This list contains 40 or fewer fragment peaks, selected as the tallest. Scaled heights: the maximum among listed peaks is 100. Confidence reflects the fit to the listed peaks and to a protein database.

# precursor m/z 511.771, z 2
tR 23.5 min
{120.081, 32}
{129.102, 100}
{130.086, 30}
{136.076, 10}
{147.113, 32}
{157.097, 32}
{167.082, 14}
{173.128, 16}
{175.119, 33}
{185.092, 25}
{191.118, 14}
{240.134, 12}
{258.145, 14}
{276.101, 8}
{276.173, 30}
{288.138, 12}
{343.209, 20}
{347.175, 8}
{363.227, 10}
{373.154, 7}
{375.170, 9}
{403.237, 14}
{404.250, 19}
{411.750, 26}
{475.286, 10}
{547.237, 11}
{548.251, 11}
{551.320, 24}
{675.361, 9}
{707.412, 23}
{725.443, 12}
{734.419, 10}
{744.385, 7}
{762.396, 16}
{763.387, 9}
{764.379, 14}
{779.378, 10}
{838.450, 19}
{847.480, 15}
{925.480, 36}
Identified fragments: 120.081 immonium F, 129.102 y1-H2O, 130.086 y1-NH3, 147.113 y1, 157.097 a2, 167.082 b2-H2O, 185.092 b2, 258.145 y2-H2O, 276.101 int. SMG, 276.173 int. FK, 288.138 a3, 373.154 b4, 375.170 int. SMGV, 404.250 y3, 551.320 y4, 707.412 y6, 838.450 y7, 925.480 y8
First choice: PSMGVFKEK - 99%
Monoisotopic mass: 1021.5267 Da
Backbone bonds with an ion: 7 of 8
Measured neutral mass: 1021.527 Da

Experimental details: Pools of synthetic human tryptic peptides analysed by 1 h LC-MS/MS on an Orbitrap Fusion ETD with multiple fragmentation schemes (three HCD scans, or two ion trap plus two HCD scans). Fragmentation by HCD. These are synthetic peptides, not a digest.